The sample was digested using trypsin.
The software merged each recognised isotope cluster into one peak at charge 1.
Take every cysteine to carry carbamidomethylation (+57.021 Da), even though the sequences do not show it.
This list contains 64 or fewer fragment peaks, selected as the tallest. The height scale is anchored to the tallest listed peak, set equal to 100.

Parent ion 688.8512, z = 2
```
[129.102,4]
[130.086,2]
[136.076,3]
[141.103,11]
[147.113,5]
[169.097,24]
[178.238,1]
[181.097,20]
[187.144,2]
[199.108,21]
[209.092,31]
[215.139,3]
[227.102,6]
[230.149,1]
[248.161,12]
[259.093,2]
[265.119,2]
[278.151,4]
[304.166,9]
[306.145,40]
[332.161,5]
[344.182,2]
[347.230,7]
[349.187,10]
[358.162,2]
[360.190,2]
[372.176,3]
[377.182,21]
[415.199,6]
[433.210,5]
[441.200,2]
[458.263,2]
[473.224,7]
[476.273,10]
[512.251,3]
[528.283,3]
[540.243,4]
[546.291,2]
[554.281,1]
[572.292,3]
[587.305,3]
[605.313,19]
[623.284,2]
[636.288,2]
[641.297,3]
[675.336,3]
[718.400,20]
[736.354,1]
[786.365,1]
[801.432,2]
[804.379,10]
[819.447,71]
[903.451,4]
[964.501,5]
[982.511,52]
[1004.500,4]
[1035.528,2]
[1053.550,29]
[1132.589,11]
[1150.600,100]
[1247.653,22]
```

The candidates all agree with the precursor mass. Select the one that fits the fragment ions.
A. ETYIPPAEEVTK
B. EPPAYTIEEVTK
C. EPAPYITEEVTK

Option B. Series b and y, matched ions: 6 for A, 12 for B and 10 for C.

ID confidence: high
Peak assignments:
1150.600,y10
819.447,y7
982.511,y8
306.145,b3-H2O
209.092,b2-H2O
1053.550,y9
169.097,int(PA)
1247.653,y11
377.182,b4-H2O
199.108,a2
718.400,y6
605.313,y5
248.161,y2
141.103,int(PA-CO)
1132.589,y10-H2O
476.273,y4
473.224,int(TIEE)
347.230,y3
227.102,b2
332.161,int(PAY)
433.210,int(PAYT)
147.113,y1
964.501,y8-H2O
540.243,b5-H2O
129.102,y1-H2O
675.336,int(PAYTIE)
641.297,b6-H2O
136.076,immonium Y
215.139,int(TI)
372.176,int(IEE)
587.305,y5-H2O
1035.528,y9-H2O
358.162,int(EEV)
344.182,int(TIE)
265.119,int(YT)
546.291,int(PAYTI)
458.263,y4-H2O
130.086,y1-NH3
801.432,y7-H2O
259.093,int(EE)
187.144,int(TI-CO)
230.149,y2-H2O